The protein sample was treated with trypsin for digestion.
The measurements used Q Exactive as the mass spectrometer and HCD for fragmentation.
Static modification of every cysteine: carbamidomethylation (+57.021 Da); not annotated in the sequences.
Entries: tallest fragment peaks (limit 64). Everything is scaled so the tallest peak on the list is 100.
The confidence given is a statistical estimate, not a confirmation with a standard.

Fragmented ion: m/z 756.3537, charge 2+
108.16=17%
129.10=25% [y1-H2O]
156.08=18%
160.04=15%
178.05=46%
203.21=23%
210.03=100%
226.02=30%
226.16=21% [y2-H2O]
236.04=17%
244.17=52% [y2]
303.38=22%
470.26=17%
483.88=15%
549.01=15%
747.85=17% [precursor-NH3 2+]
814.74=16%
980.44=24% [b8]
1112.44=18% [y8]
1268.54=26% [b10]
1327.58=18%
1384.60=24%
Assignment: KGLTQCYECQPK
Est. probability: 90%
Could also be: none
Modifications: only the fixed ones; Molecular formula: C63H102N18O21S2; Theoretical neutral mass: 1510.6908 Da; Precursor error: +1.3 ppm; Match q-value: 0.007; Observed mass: 1510.693 Da; Order not fixed by the main ion series: K1-T4, Q5-E8, C9-Q10, P11-K12